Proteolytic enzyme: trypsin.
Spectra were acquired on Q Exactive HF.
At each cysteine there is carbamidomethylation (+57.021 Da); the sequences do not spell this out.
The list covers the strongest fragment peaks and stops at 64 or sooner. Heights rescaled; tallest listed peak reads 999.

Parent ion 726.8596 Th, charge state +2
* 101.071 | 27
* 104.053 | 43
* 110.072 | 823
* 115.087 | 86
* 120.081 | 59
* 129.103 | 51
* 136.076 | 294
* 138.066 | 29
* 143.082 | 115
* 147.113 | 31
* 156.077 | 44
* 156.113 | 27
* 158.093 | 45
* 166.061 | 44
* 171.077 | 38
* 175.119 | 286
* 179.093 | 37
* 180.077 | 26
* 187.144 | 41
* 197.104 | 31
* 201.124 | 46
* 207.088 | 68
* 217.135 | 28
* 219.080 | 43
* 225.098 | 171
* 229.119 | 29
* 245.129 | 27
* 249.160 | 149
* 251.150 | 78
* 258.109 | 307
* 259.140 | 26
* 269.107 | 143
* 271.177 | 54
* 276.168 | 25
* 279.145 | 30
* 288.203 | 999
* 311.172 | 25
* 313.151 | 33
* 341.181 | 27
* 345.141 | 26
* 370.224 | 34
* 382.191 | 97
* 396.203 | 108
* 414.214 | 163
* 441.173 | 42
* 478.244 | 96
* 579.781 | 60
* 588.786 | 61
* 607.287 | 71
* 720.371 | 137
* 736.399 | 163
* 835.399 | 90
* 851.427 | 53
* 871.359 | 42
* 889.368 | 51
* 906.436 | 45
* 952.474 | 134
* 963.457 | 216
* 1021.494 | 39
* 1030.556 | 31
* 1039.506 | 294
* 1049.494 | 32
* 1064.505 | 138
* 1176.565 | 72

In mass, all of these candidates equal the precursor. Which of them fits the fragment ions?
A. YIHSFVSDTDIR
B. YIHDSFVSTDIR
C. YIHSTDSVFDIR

C; YIHSTDSVFDIR. Matched fragment ions of the b and y series: 7 for A, 6 for B and 9 for C.

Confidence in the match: 0.99
Ions assigned:
m/z 175.119: y1 +R
m/z 288.203: y2 +I
m/z 736.399: y6
m/z 851.427: y7 +D
m/z 952.474: y8 +T
m/z 1039.506: y9 +S
m/z 1176.565: y10 +H
m/z 588.786: y10++
m/z 414.214: b3 +YIH
m/z 158.093: y1-NH3
m/z 271.177: y2-NH3
m/z 1021.494: y9-H2O
m/z 579.781: y10-H2O++
m/z 396.203: b3-H2O
m/z 249.160: a2
m/z 197.104: internal-HS-CO
m/z 201.124: internal-DI-CO
m/z 207.088: internal-HS-H2O
m/z 225.098: internal-HS
m/z 229.119: internal-DI
m/z 251.150: internal-IH
m/z 441.173: internal-HSTD
m/z 110.072: immonium H
m/z 120.081: immonium F
m/z 136.076: immonium Y